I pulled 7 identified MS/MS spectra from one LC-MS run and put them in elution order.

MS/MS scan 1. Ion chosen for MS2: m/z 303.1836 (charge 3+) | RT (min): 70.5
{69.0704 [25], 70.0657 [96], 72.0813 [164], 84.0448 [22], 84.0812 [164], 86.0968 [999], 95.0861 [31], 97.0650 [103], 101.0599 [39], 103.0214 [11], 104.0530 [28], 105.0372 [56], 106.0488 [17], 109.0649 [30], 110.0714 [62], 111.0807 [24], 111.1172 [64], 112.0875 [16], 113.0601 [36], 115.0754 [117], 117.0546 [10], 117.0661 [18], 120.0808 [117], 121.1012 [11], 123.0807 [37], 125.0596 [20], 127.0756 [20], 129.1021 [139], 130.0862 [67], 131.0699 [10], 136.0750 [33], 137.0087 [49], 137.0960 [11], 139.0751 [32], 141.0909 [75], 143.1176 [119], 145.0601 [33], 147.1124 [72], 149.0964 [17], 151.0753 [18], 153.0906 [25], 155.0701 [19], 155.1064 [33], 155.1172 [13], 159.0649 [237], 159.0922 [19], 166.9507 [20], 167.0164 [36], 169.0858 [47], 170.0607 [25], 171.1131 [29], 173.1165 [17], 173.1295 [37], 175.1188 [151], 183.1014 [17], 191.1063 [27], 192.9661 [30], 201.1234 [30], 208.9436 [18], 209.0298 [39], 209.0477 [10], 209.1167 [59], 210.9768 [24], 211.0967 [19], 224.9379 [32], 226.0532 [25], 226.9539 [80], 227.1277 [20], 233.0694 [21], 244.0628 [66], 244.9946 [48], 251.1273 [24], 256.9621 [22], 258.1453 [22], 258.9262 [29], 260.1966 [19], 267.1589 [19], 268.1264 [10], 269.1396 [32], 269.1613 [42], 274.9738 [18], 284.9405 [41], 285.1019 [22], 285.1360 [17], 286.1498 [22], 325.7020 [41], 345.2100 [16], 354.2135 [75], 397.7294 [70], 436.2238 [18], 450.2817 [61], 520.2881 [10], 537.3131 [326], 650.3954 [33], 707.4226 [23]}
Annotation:
175.1188 → y1 +R
450.2817 → y3 +FK
537.3131 → y4 +S
269.1613 → y4^2+
650.3954 → y5 +L
325.7020 → y5^2+
707.4226 → y6 +G
354.2135 → y6^2+
397.7294 → y7^2+ +S
201.1234 → b2 +LS
258.1453 → b3 +G
520.2881 → y4-NH3
345.2100 → y6-H2O^2+
173.1295 → a2
84.0812 → imm K-NH3
86.0968 → imm L/I
112.0875 → imm R-NH3
120.0808 → imm F
Likeliest peptide: LSGLSFKR (confident, 99%)

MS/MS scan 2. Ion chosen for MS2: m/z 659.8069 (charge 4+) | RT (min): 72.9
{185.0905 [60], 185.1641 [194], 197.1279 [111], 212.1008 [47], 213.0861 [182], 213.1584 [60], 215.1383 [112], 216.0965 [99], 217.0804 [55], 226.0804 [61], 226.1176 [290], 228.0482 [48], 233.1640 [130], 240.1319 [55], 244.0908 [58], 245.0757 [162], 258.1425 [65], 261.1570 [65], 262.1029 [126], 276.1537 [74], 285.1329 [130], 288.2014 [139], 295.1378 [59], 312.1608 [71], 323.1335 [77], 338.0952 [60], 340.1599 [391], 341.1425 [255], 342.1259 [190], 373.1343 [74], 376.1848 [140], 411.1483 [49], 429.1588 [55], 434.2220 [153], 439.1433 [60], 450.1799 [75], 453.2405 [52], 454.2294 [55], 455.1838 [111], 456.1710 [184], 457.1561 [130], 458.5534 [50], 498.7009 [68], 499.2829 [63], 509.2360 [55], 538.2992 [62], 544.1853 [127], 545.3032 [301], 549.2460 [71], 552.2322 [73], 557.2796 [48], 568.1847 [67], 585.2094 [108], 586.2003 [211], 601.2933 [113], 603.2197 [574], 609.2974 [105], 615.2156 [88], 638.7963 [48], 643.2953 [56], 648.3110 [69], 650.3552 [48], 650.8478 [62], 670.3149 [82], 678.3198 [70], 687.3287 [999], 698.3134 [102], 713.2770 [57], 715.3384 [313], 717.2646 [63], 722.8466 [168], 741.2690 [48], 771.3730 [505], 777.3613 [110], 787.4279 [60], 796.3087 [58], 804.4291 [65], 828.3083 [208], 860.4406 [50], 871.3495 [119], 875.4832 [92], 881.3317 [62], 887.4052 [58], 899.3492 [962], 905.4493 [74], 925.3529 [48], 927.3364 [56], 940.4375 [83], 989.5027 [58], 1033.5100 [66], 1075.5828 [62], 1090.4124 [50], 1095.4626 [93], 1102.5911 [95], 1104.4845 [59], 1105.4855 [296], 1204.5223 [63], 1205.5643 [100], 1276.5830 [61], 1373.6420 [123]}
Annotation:
276.1537 → y2 +EK
434.2220 → y4 +AS
549.2460 → y5 +D
648.3110 → y6 +V
777.3613 → y7 +E
905.4493 → y8 +K
1033.5100 → y9 +Q
1205.5643 → y11 +GD
1276.5830 → y12 +A
638.7963 → y12^2+
1373.6420 → y13 +P
687.3287 → y13^2+
458.5534 → y13^3+
722.8466 → y14^2+ +A
771.3730 → y15^2+ +P
285.1329 → b2 +FH
713.2770 → b6
828.3083 → b7 +D
899.3492 → b8 +A
450.1799 → b8^2+
498.7009 → b9^2+ +P
1095.4626 → b10 +V
258.1425 → y2-H2O
678.3198 → y13-H2O^2+
860.4406 → y17-H2O^2+
881.3317 → b8-H2O
871.3495 → a8
226.1176 → internal PAG
240.1319 → internal APA
244.0908 → internal AGD
341.1425 → internal PAGD
429.1588 → internal PDTD
509.2360 → internal PAPAGD
544.1853 → internal PDTDD
Likeliest peptide: FHPDTDDAPVPAPAGDQKEVDASEK (confident, 99%)

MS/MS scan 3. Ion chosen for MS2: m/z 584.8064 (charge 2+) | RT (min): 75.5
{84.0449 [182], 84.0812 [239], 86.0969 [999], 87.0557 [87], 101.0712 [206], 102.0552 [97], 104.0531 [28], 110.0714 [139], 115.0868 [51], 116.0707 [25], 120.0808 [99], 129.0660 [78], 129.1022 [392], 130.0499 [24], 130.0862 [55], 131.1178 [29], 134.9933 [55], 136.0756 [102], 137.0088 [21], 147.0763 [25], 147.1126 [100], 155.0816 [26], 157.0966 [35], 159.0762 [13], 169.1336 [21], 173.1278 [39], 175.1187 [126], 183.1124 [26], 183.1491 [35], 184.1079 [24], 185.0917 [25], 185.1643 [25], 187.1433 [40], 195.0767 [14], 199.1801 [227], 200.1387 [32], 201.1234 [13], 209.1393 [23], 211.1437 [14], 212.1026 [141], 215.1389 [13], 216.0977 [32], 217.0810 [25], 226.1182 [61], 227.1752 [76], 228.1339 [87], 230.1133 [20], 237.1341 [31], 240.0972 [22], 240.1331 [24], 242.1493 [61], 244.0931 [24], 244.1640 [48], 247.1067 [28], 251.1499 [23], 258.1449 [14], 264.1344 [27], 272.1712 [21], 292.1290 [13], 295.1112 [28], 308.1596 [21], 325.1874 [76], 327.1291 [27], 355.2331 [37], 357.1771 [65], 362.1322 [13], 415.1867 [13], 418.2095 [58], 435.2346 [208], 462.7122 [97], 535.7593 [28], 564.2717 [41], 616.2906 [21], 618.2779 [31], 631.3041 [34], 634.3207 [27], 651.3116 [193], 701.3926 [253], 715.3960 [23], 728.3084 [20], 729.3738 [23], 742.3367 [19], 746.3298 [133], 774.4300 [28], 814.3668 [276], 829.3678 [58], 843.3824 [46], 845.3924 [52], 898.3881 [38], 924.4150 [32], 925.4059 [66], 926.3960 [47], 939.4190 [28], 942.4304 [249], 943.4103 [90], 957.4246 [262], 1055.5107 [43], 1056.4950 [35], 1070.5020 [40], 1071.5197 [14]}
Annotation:
175.1187 → y1 +R
435.2346 → y3 +PY
564.2717 → y4 +E
651.3116 → y5 +S
814.3668 → y6 +Y
942.4304 → y7 +Q
1055.5107 → y8 +L
227.1752 → b2 +IL
355.2331 → b3 +Q
418.2095 → y3-NH3
924.4150 → y7-H2O
925.4059 → y7-NH3
462.7122 → y7-H2O^2+
199.1801 → a2
84.0449 → imm E-H2O
86.0969 → imm L/I
101.0712 → imm Q
102.0552 → imm E
136.0756 → imm Y
Likeliest peptide: ILQYSEPYR (confident, 99%)

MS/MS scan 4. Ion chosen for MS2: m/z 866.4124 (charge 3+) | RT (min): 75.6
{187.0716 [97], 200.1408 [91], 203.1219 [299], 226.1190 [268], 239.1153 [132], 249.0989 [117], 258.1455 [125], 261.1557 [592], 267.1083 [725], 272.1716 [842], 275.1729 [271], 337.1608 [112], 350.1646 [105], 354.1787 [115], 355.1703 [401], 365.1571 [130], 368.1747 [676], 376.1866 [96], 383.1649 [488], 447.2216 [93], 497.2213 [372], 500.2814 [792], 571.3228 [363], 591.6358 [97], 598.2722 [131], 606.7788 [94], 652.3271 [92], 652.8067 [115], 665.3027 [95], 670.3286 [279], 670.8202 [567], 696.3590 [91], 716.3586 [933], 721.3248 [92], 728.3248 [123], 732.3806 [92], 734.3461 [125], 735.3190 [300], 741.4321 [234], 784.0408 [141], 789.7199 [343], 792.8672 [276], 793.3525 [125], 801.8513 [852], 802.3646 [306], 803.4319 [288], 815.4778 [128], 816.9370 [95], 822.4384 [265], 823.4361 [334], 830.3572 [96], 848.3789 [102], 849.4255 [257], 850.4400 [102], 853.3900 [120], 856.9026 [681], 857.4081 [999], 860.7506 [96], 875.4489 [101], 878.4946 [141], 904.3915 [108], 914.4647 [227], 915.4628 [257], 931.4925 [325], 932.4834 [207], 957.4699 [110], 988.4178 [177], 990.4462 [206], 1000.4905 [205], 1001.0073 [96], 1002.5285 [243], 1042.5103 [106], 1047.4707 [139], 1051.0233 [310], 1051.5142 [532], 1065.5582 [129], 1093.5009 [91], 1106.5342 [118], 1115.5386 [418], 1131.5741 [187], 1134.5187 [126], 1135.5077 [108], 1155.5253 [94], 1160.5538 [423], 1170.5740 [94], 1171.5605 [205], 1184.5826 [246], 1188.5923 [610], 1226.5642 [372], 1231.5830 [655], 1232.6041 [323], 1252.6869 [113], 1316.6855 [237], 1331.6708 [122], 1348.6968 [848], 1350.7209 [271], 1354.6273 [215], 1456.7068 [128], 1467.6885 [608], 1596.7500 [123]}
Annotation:
261.1557 → y2 +NK
376.1866 → y3 +D
447.2216 → y4 +A
716.3586 → y7 +PTA
931.4925 → y9 +SK
1002.5285 → y10 +A
1131.5741 → y11 +E
1188.5923 → y12 +G
1316.6855 → y13 +K
732.3806 → y14^2+ +F
875.4489 → y17^2+ +SAQ
1000.4905 → y19^2+ +SY
1051.0233 → y20^2+ +T
1115.5386 → y21^2+ +E
789.7199 → y22^3+ +H
368.1747 → b3 +MVH
497.2213 → b4 +E
598.2722 → b5 +T
848.3789 → b7 +SY
914.4647 → y9-NH3
1170.5740 → y12-H2O
1171.5605 → y12-NH3
1042.5103 → y20-NH3^2+
1106.5342 → y21-H2O^2+
350.1646 → b3-H2O
830.3572 → b7-H2O
988.4178 → b9-H2O
1160.5538 → b22-NH3^2+
203.1219 → a2
860.7506 → precursor-NH3^3+
915.4628 → y9-NH3 iso1
Likeliest peptide: MVHETSYSAQFKGEASKPTAADNK (confident, 99%)

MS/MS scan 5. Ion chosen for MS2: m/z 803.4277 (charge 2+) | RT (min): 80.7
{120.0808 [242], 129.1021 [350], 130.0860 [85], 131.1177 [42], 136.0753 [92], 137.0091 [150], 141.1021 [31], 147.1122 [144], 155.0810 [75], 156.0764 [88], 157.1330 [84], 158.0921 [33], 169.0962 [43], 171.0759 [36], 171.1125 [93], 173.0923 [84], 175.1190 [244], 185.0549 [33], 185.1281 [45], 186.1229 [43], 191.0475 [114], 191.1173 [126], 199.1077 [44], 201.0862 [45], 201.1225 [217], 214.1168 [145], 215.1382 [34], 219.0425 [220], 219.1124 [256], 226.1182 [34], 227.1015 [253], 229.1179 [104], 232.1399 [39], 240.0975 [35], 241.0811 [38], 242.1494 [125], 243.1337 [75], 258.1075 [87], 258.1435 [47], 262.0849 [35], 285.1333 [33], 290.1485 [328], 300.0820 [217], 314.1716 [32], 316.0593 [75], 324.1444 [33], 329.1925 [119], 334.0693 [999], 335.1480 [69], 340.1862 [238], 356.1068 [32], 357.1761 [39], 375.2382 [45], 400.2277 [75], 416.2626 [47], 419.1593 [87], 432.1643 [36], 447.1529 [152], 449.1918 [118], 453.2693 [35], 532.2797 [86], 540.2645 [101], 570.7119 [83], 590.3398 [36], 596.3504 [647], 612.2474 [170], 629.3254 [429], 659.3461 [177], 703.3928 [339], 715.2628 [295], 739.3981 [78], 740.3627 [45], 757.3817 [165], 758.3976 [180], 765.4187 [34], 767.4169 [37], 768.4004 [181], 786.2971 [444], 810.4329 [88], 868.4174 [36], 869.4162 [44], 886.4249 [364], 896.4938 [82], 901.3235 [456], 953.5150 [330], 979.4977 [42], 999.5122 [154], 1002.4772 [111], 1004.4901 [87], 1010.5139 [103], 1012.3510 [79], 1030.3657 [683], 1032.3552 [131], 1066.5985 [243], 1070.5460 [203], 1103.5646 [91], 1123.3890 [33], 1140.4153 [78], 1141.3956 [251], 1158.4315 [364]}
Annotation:
175.1190 → y1 +R
232.1399 → y2 +G
329.1925 → y3 +P
400.2277 → y4 +A
596.3504 → y6 +PV
768.4004 → y8 +GD
896.4938 → y9 +K
953.5150 → y10 +G
1066.5985 → y11 +L
590.3398 → y12^2+ +I
703.3928 → y14^2+ +PE
201.0862 → b2 +AE
540.2645 → b5 +PEI
1010.5139 → b10
158.0921 → y1-NH3
173.0923 → a2
Likeliest peptide: AEPEILGKGDPVAPGR (fairly confident, 90%)

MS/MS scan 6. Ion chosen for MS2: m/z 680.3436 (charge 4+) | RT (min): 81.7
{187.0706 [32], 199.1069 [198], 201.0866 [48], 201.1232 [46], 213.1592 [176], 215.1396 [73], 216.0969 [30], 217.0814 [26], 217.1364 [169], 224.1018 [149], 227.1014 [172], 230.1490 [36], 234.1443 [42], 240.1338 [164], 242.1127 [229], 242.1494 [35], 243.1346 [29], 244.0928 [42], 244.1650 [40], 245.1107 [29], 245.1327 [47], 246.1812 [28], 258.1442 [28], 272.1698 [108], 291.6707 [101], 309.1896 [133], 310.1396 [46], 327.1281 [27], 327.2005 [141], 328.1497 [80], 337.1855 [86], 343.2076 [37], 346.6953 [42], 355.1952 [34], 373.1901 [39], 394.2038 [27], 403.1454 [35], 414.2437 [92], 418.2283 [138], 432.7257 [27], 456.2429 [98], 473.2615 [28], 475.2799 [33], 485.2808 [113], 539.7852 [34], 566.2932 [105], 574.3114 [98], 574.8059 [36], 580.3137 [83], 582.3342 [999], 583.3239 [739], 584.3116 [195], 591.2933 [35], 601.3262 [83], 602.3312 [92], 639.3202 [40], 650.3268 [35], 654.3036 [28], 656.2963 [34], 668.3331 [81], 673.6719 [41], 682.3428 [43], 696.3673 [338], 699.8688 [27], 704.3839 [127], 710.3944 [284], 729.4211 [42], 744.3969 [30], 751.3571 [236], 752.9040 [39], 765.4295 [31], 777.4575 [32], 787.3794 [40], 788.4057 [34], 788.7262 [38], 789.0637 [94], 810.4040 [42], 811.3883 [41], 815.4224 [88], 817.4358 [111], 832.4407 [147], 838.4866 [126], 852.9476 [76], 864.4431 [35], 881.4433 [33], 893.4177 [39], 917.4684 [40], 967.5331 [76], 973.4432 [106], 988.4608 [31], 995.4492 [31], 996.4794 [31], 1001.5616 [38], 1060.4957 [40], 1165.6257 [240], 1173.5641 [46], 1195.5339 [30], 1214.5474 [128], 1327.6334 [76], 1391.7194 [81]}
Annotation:
272.1698 → y2 +PR
343.2076 → y3 +A
414.2437 → y4 +A
485.2808 → y5 +A
582.3342 → y6 +P
291.6707 → y6^2+
710.3944 → y7 +Q
838.4866 → y8 +K
967.5331 → y9 +E
1165.6257 → y11 +PT
583.3239 → y11^2+
1391.7194 → y13 +PE
696.3673 → y13^2+
752.9040 → y14^2+ +L
817.4358 → y15^2+ +E
852.9476 → y16^2+ +A
917.4684 → y17^2+ +E
788.7262 → y22^3+
242.1127 → b3 +GPS
355.1952 → b4 +L
656.2963 → b7 +GED
1214.5474 → b12
1327.6334 → b13 +L
574.3114 → y11-H2O^2+
574.8059 → y11-NH3^2+
639.3202 → y12-NH3^2+
744.3969 → y14-NH3^2+
1173.5641 → y22-H2O^2+
224.1018 → b3-H2O
337.1855 → b4-H2O
394.2038 → b5-H2O
1060.4957 → b20-NH3^2+
327.2005 → a4
187.0706 → internal GE
199.1069 → internal PT
201.0866 → internal EA
201.1232 → internal SL
215.1396 → internal EL-CO
217.0814 → internal DT
227.1014 → internal PE
230.1490 → internal TK
240.1338 → internal PAA
243.1346 → internal EL
258.1442 → internal KE
310.1396 → internal EPT-H2O
328.1497 → internal EPT
403.1454 → internal GEDT
456.2429 → internal PTEK
682.3428 → internal PEPTEK
789.0637 → y22^3+ iso1
Likeliest peptide: GPSLGEDTKEAELPEPTEKQPAAAPR (confident, 99%)

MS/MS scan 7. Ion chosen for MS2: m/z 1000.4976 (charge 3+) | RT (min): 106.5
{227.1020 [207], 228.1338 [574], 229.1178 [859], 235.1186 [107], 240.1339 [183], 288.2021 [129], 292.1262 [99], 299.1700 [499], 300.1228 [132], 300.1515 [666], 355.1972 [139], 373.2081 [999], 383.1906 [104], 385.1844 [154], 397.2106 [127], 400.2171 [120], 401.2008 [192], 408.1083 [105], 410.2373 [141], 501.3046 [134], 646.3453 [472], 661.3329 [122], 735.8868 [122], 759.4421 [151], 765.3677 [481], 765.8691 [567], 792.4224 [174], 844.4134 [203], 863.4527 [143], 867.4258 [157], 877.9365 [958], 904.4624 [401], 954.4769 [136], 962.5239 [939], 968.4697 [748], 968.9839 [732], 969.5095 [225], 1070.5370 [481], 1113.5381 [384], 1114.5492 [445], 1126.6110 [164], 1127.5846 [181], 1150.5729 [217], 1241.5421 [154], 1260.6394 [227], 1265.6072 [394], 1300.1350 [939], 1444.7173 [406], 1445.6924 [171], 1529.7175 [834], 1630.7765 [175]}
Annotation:
373.2081 → y3 +PEK
501.3046 → y4 +K
792.4224 → y6 +YQ
863.4527 → y7 +A
1113.5381 → y9 +SY
1260.6394 → y10 +F
1529.7175 → y13 +PGD
765.3677 → y13^2+
1630.7765 → y14 +T
1300.1350 → y24^2+
229.1178 → b2 +DL
300.1515 → b3 +A
401.2008 → b4 +T
735.8868 → b15^2+
355.1972 → y3-H2O
383.1906 → b4-H2O
397.2106 → internal PGLE
765.8691 → y13^2+ iso1
1114.5492 → y9 iso1
Likeliest peptide: DLATPGLEKDSGGKTPGDFSYAYQKPEK (fairly confident, 90%)

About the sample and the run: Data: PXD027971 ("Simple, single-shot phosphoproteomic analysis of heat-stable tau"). Organisms in this study: Macaca mulatta and Rattus norvegicus. Recorded for this sample: material: dorsolateral prefrontal cortex; time: 25.3 years of age; age group: aged; extract: heat-stable fraction, total lysate (unenriched). The digesting enzyme was trypsin. For these measurements the instrument was Q Exactive.